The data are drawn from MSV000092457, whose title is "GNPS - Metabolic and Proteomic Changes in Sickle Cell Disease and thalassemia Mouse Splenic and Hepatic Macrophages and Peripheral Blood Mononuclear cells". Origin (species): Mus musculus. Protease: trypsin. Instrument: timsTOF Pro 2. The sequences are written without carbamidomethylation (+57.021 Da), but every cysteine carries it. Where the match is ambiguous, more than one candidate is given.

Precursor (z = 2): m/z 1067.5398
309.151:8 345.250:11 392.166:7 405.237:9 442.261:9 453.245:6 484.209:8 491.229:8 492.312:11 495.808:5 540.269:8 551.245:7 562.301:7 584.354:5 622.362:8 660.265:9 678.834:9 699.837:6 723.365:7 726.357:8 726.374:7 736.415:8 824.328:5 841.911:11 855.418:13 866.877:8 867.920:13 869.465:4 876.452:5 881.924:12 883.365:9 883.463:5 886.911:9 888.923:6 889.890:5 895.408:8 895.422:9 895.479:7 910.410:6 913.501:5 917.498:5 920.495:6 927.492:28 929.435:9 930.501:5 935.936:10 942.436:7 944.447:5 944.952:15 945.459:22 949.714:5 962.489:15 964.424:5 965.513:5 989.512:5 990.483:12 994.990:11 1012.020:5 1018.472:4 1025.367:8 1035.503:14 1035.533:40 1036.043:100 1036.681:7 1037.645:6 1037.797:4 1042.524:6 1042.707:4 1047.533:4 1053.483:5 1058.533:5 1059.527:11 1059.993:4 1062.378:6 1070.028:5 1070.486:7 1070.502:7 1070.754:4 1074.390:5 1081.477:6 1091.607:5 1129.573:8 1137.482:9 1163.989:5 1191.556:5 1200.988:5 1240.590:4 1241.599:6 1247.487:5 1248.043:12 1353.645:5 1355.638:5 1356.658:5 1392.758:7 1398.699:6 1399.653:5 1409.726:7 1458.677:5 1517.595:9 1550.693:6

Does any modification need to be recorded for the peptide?
Yes, report oxidation on M15.

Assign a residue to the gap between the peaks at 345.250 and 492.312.
Peak-to-peak difference 147.062; matches phenylalanine (F), residue mass 147.068.

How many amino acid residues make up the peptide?
Length: 19 residues.

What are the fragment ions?
945.459 b17++ iso1 | 944.952 b17++ | 855.418 b7 | 345.250 y3 | 492.312 y4 | 935.936 b17-H2O++ | 886.911 b16-NH3++ | 895.422 b16++ | 736.415 y6 | 1070.502 b9 | 726.374 b6 | 942.436 b8 | 1241.599 b11 iso1 | 699.837 b13++ | 1398.699 b13 | 876.452 y8-H2O | 1058.533 p-H2O++ | 965.513 y9 | 1053.483 b9-NH3 | 1240.590 b11

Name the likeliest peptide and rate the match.
  RGHVFEESQVAGTPM(+15.99)FVVK - 0.99

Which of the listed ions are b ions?
b6, b7, b8, b9, b11, b13, b16 and b17.

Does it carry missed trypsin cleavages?
1 in total, after R1.

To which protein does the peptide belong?
Elongation factor 2 (Eef2, P58252), residues 767 to 785.